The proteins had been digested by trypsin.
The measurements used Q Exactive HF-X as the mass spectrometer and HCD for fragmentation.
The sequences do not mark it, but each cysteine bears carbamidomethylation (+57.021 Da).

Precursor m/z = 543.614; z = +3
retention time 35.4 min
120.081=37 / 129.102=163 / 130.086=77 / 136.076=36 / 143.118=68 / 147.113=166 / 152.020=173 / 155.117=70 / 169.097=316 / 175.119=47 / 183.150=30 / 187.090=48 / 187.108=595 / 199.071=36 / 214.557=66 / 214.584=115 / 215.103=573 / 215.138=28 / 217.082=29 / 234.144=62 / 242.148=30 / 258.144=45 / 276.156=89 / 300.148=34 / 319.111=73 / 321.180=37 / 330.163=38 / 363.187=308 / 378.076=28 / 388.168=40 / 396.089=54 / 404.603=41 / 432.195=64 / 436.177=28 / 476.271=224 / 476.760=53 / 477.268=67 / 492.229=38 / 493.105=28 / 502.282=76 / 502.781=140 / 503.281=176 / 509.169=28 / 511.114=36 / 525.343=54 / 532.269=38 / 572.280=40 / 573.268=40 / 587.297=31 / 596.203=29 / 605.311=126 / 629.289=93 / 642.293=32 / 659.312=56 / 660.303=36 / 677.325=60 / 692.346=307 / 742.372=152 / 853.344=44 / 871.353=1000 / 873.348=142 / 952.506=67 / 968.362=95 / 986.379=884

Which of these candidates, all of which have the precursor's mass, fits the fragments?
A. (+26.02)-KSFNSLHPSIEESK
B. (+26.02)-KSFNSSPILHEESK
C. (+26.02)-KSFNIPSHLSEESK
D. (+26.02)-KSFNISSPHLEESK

Answer: B
The matched b and y ions number 8 for A, 11 for B, 7 for C and 8 for D.

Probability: 85%
Ion assignments: y1 = 147.113, y2 = 234.144, y3 = 363.187, y4 = 492.229, y5 = 629.289, y6 = 742.372, y8 = 952.506, y8^2+ = 476.760, b1 = 155.117, b2 = 242.148, b6 = 677.325, y1-H2O = 129.102, y1-NH3 = 130.086, b5-H2O = 572.280, b5-NH3 = 573.268, b6-H2O = 659.312, b6-NH3 = 660.303, b6-H2O^2+ = 330.163, imm(F) = 120.081